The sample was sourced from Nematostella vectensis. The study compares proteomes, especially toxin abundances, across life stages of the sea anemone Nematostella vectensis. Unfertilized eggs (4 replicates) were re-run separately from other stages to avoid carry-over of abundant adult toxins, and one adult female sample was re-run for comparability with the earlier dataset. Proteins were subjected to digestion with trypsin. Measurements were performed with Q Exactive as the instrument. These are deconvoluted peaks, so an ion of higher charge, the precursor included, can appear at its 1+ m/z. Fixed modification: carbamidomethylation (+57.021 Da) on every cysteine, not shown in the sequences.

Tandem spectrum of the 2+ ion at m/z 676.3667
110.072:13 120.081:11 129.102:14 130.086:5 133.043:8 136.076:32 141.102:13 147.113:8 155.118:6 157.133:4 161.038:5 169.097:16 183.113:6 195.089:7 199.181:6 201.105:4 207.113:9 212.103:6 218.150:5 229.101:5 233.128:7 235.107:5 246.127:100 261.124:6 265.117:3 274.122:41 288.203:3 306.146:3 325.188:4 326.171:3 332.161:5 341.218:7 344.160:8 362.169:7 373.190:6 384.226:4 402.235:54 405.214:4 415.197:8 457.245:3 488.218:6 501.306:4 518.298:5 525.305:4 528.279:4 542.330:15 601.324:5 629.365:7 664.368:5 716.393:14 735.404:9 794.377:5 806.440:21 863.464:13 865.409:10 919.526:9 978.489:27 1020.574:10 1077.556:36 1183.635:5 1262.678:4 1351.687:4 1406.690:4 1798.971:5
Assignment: APYTIAAYVPGTK
Confidence: 0.99
Other contenders: none
Elemental formula: C64H98N14O18
Theoretical neutral mass: 1350.7184 Da
Explained intensity: 36%
Cleavages seen: 9 of 12
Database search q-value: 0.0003
Protein: Eukaryotic translation initiation factor 2A (NEMVEDRAFT_v1g243561, A7S8G4)
Protein positions: 180-192
Protein's organism: Nematostella vectensis
Measured neutral mass: 1350.719 Da
Order taken from the database: A1-P2, P10-T12
What each peak is: 147.11 (y1), 402.24 (y4), 501.31 (y5), 664.37 (y6), 735.40 (y7), 806.44 (y8), 919.53 (y9), 1020.57 (y10), 1183.64 (y11), 169.10 (b2), 332.16 (b3), 129.10 (y1-H2O), 130.09 (y1-NH3), 384.23 (y4-H2O), 1262.68 (y12-H2O), 415.20 (b4-H2O), 528.28 (b5-H2O), 141.10 (a2), 306.15 (int(AAY)), 344.16 (int(PYT-H2O)), 362.17 (int(PYT)), 405.21 (int(AAYV)), 136.08 (imm Y)